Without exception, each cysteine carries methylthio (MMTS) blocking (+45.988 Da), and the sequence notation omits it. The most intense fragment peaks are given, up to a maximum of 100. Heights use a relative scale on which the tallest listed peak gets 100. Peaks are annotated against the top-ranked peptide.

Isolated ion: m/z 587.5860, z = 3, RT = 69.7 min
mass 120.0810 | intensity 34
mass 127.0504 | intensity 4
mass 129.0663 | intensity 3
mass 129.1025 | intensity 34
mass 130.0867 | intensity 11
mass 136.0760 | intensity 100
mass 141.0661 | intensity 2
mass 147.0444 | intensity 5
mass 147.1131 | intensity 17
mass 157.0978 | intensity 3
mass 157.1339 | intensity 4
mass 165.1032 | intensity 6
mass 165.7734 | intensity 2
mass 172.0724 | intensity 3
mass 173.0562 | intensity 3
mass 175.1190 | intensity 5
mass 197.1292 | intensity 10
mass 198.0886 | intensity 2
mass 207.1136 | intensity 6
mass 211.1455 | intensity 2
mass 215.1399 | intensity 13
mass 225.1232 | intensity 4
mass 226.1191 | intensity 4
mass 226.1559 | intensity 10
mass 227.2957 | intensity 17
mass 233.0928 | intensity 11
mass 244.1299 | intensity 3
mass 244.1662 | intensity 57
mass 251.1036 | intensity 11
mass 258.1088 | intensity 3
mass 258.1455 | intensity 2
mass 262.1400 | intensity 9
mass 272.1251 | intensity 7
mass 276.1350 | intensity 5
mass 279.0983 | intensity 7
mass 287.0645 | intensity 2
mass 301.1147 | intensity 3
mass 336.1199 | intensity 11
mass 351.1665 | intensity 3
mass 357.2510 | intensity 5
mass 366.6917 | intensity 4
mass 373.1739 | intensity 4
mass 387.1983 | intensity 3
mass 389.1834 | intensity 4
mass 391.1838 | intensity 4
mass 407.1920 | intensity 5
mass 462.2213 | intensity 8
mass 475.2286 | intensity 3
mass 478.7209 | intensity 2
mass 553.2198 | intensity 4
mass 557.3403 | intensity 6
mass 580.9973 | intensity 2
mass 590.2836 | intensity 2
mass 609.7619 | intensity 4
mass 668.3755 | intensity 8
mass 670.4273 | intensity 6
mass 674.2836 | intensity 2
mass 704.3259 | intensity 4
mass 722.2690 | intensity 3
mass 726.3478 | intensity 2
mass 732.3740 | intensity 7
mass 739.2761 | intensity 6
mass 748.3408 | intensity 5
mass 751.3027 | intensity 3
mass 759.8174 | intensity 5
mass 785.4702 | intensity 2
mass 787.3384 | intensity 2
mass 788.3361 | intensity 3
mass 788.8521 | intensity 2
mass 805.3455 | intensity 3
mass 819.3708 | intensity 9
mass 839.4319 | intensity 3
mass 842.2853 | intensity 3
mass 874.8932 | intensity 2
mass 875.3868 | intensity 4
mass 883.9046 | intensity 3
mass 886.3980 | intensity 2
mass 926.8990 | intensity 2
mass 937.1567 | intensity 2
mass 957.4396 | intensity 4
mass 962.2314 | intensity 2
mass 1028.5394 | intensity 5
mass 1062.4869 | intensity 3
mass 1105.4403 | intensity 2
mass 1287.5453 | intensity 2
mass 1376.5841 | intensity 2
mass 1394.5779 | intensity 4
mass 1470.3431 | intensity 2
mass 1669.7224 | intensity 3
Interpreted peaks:
147.1131	y_1+ +K
748.3408	y_6+
819.3708	y_7+ +A
478.7209	y_8++ +H
1105.4403	y_9+ +C
553.2198	y_9++
609.7619	y_10++ +I
674.2836	y_11++ +E
759.8174	y_13++ +GN
129.1025	y_1-H2O+
130.0867	y_1-NH3+
258.1455	y_2-H2O+
751.3027	y_13-NH3++
225.1232	b_2-H2O+
215.1399	a_2+
Best match: ELGNEICHAN[+0.9840]DELEK
Confidence in the match: 85%
Other candidates: something unlisted (prob. 15%)
Mods: deamidation on N10 | Precursor mass error: -1.8 ppm | Explained intensity: 19% | Backbone bonds with an ion: 8 of 14 | From protein: Transcription factor GTE6 (GTE6, Q9FT54) | Position in protein: 234-248 | Organism: Arabidopsis thaliana | Precursor neutral mass: 1759.736 Da

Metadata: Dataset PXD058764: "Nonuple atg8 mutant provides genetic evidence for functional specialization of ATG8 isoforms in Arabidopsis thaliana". The sample material stems from Arabidopsis thaliana. The sample: strain: Col-0; material: seedlings, 7-day-old; extract: streptavidin pull-down of biotinylated proteins, on-bead trypsin digest. Peptides were generated by digestion with trypsin. Spectra from Orbitrap Exploris 480, fragmentation method HCD.